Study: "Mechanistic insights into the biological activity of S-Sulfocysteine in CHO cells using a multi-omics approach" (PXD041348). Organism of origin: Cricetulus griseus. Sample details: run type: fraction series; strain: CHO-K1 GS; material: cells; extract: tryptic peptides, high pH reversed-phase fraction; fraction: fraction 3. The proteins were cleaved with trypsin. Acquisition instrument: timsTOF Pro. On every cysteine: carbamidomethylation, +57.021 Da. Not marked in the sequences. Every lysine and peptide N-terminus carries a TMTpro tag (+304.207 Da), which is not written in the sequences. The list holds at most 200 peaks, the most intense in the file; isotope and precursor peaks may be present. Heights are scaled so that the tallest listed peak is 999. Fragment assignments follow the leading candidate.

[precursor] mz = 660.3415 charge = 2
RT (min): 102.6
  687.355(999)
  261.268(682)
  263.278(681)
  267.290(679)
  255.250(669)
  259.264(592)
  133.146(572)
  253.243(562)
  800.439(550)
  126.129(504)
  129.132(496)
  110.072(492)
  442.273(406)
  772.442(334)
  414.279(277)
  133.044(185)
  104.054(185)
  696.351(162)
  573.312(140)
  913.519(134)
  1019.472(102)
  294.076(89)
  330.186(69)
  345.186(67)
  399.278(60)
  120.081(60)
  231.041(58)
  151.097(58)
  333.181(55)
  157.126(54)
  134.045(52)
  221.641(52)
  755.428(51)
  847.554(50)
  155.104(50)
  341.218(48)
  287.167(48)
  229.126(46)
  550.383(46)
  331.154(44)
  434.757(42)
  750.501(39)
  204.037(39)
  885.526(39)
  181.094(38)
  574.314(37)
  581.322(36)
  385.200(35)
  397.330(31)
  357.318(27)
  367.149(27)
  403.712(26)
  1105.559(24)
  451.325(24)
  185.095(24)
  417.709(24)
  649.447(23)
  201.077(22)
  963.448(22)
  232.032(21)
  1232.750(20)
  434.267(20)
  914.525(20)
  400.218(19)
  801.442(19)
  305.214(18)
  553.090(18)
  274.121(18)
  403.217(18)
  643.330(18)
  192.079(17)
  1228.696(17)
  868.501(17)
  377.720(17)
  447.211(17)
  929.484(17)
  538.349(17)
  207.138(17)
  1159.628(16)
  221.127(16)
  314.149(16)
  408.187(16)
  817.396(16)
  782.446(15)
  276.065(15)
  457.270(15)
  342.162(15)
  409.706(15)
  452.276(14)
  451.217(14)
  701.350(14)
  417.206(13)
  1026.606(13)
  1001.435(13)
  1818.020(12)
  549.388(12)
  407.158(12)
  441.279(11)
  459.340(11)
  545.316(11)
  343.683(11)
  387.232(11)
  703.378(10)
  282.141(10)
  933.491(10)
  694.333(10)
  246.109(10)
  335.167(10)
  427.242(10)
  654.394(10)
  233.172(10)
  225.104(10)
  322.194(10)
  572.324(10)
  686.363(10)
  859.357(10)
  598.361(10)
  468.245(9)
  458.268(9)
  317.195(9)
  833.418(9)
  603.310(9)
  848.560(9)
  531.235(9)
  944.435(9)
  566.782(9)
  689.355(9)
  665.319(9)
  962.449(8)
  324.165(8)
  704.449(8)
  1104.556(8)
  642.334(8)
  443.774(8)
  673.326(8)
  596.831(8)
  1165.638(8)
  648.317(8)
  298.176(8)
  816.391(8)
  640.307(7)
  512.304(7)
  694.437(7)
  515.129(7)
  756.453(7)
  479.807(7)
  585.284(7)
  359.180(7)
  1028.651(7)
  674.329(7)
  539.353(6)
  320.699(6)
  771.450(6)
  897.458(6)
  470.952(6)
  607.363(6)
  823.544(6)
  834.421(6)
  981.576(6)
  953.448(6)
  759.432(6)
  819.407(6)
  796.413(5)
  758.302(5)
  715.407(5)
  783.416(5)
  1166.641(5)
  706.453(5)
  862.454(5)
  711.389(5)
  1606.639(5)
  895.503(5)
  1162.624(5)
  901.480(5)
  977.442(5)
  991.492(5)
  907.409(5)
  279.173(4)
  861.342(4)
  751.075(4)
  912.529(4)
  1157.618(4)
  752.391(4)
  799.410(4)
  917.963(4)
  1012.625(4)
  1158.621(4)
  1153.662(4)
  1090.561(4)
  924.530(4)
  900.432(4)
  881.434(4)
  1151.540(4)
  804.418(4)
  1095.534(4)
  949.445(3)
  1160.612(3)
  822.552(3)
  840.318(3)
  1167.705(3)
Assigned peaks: 294.076 -> y2 +CD, 407.158 -> y3 +L, 442.273 -> b1 +H, 573.312 -> b2 +M, 687.355 -> b3 +N, 800.439 -> b4 +L, 913.519 -> b5 +I, 457.270 -> b5++, 1026.606 -> b6 +L, 276.065 -> y2-H2O, 783.416 -> b4-NH3, 414.279 -> a1, 545.316 -> a2, 772.442 -> a4, 885.526 -> a5, 341.218 -> internal NLI, 104.054 -> imm. M, 110.072 -> imm. H, 133.044 -> imm. C(cam), 305.214 -> whole tag, 126.129 -> tag reporter, 129.132 -> tag reporter, 133.146 -> tag reporter, 574.314 -> b2 13C, 801.442 -> b4 13C, 914.525 -> b5 13C
Interpretation: HMNLILCD (confidence 0.95)
PTMs: only the fixed ones
Precursor error: -1.0 ppm
Matched intensity: 45%
Measured neutral mass: 1318.668 Da
Termini: one end was not made by the enzyme
Stretches of unproven order: C7-D8